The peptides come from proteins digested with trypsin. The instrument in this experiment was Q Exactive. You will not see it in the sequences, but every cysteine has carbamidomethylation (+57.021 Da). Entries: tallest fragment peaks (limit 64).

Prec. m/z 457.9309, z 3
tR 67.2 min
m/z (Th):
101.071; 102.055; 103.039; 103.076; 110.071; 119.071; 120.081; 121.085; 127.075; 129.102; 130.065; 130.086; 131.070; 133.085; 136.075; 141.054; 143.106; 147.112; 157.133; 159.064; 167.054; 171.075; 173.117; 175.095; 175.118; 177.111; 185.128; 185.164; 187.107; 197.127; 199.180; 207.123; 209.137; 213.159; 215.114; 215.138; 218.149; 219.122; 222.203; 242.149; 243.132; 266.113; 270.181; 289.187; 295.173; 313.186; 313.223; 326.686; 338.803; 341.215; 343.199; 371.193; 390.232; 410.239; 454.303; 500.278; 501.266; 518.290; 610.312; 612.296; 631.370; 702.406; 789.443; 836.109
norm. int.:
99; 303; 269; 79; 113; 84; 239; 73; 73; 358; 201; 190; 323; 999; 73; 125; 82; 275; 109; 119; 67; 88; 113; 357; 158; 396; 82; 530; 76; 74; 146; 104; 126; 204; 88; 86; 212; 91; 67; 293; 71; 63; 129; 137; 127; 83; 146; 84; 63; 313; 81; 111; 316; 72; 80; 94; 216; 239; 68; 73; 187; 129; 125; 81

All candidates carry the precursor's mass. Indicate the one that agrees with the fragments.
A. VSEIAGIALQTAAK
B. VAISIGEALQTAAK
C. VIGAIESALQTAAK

C

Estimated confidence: near certain
Fragment matches: 147.112: y1, 218.149: y2, 289.187: y3, 390.232: y4, 518.290: y5, 631.370: y6, 702.406: y7, 789.443: y8, 213.159: b2, 270.181: b3, 341.215: b4, 454.303: b5, 129.102: y1-H2O, 130.086: y1-NH3, 187.107: y4-NH3²⁺, 500.278: y5-H2O, 501.266: y5-NH3, 343.199: y7-NH3²⁺, 185.164: a2, 313.223: a4, 242.149: IGA internal, 313.186: ALQ internal, 371.193: GAIE internal, 101.071: Q immonium, 102.055: E immonium